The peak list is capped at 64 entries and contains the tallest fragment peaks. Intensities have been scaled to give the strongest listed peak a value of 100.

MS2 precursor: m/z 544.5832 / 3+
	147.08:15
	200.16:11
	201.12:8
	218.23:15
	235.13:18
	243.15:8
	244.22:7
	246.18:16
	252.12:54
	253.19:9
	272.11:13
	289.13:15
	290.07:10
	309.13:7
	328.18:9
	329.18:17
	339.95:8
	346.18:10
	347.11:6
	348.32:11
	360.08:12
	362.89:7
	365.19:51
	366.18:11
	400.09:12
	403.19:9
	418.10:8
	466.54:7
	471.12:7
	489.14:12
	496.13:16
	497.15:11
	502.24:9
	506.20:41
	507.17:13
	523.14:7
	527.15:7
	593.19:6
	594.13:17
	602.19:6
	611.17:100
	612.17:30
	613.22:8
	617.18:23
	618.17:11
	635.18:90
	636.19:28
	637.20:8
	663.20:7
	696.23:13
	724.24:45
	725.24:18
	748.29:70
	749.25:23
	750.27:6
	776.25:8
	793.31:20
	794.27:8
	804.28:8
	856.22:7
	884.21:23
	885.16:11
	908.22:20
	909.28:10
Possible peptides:
- NHIMDLC[Carbamidomethyl]IEC[Carbamidomethyl]QAK, 0.99
PTMs: carbamidomethylation on C7 and carbamidomethylation on C10
Matched intensity: 66%
Bond coverage: 10 of 12
Stretches of unproven order: N1-H2, Q11-A12
Explained peaks: 147.08 is y1 | 252.12 is b2 | 346.18 is y3 | 362.89 is b6++ | 365.19 is b3 | 366.18 is b3 13C | 489.14 is y4-NH3 | 496.13 is b4 | 506.20 is y4 | 507.17 is y4 13C | 593.19 is b5-H2O | 594.13 is b5-NH3 | 611.17 is b5 | 612.17 is b5 13C | 617.18 is y5-H2O | 635.18 is y5 | 636.19 is y5 13C | 724.24 is b6 | 725.24 is b6 13C | 748.29 is y6 | 749.25 is y6 13C | 884.21 is b7 | 885.16 is b7 13C | 908.22 is y7 | 909.28 is y7 13C

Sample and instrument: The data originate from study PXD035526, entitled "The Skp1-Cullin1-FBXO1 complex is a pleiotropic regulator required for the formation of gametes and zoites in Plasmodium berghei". In terms of species, the sample is from Plasmodium berghei anka. Sample conditions: strain: ANKA; extract: anti-HA co-immunoprecipitation. Fragments were measured at unit resolution, so match them within 0.5 m/z.